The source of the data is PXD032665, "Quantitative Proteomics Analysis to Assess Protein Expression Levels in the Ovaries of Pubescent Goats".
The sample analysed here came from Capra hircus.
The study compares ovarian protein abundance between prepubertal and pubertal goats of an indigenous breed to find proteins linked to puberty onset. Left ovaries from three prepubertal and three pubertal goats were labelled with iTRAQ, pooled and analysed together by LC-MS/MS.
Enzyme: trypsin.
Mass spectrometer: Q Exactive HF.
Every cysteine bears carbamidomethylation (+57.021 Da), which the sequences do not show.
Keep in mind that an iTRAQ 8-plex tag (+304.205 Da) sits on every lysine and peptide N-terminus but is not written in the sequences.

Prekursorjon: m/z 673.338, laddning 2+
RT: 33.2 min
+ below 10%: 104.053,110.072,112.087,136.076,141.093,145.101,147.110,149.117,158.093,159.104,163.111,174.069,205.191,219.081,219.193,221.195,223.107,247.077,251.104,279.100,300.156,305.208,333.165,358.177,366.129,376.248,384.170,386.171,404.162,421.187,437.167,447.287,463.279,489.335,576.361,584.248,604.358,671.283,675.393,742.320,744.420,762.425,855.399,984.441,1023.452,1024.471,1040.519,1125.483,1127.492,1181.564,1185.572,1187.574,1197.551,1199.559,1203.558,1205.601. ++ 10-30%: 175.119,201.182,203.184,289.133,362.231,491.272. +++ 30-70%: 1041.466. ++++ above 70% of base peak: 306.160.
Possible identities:
* GELASYDMR 99%
Modified residues: only the fixed ones
Chemical formula: C50[13C]7H92N15[15N]O19S
Share of listed intensity explained: 63%
Backbone bonds with an ion: 8 of 8
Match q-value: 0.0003
Fragment assignments: {"y1": 175.119, "y2": 306.160, "y3": 421.187, "y4": 584.248, "y5": 671.283, "y6": 742.320, "y7": 855.399, "y8": 984.441, "b1": 362.231, "b2": 491.272, "b3": 604.358, "b4": 675.393, "b5": 762.425, "b7": 1040.519, "y1-NH3": 158.093, "y2-NH3": 289.133, "y3-NH3": 404.162, "b5-H2O": 744.420, "a2": 463.279, "a3": 576.361, "internal SY-CO": 223.107, "internal SY": 251.104, "internal SYD": 366.129, "internal ASYD": 437.167, "imm M": 104.053, "imm R-NH3": 112.087, "imm Y": 136.076}